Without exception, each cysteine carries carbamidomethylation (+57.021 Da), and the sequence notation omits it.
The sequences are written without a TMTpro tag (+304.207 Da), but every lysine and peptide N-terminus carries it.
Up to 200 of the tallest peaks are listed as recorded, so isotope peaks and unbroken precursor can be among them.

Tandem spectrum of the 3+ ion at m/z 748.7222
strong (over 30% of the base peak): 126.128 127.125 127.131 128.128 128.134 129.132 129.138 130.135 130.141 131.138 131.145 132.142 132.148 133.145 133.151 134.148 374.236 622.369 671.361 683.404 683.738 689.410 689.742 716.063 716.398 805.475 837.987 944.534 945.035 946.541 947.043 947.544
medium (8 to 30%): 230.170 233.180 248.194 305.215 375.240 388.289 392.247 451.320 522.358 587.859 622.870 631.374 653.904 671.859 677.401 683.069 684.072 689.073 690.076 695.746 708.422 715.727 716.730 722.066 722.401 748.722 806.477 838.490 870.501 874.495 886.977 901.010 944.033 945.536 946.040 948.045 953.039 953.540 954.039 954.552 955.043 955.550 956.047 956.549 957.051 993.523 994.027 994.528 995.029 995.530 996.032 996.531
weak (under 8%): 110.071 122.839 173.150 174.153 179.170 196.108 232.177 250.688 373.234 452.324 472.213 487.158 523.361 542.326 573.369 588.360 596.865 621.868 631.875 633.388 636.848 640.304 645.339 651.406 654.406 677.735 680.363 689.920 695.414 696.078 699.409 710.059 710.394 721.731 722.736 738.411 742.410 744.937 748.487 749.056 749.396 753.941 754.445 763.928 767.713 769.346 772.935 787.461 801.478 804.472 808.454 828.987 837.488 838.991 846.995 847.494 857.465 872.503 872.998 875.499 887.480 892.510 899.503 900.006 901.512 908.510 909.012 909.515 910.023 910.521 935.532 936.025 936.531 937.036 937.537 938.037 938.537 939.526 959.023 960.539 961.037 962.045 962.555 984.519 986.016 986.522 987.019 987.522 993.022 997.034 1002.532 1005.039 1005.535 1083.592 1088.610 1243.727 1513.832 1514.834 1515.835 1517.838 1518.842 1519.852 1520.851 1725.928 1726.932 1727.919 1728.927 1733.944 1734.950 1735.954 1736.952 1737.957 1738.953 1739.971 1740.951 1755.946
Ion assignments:
mz,ion
451.32,y(1) +K
522.36,y(2) +A
651.41,y(3) +E
708.42,y(4) +G
805.48,y(5) +P
738.41,y(8)++ +AKS[Phospho]
886.98,y(11)++ +PAE
472.21,b(1) +S[Phospho]
640.30,b(3) +PA
769.35,b(4) +E
636.85,b(6)++ +AK
633.39,y(3)-H2O
787.46,y(5)-H2O
874.50,y(6)-H3PO4
653.90,y(7)-H3PO4++
753.94,y(9)-H3PO4++
837.99,y(11)-H3PO4++
542.33,b(3)-H3PO4
742.41,b(5)-H3PO4
587.86,b(6)-H3PO4++
716.06,precursor-H3PO4+++
748.72,precursor+++
801.48,PAEAK internal
305.22,tag ion
126.13,reporter
127.13,reporter
127.13,reporter
128.13,reporter
128.13,reporter
129.13,reporter
129.14,reporter
130.14,reporter
130.14,reporter
131.14,reporter
131.15,reporter
132.14,reporter
132.15,reporter
133.15,reporter
133.15,reporter
134.15,reporter
452.32,y(1) 13C
523.36,y(2) 13C
588.36,b(6)-H3PO4++ 13C
654.41,y(7)-H3PO4++ 13C
716.40,precursor-H3PO4+++ 13C
716.73,precursor-H3PO4+++ 13C2
749.06,precursor+++ 13C
749.40,precursor+++ 13C2
754.45,y(9)-H3PO4++ 13C
806.48,y(5) 13C
838.49,y(11)-H3PO4++ 13C
838.99,y(11)-H3PO4++ 13C2
875.50,y(6)-H3PO4 13C
887.48,y(11)++ 13C
Suggested sequence: S[Phospho]PAEAKS[Phospho]PGEAK
Match confidence: confident
Formula: C73[13C]21H159N17[15N]6O34P2 | Calculated monoisotopic mass: 2243.1422 Da | Share of listed intensity explained: 54% | Cleavages seen: 9 of 11 | Residues whose order the peaks leave open: P2-A3, A5-K6

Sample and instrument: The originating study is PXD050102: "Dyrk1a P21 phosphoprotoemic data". The biological source of the sample is Mus musculus. Sample details: material: whole brain; time: postnatal day 21; extract: phosphopeptide immunoaffinity enrichment. Proteins were subjected to digestion with trypsin. The peptide ions were fragmented by HCD; the mass spectrometer was Orbitrap Fusion.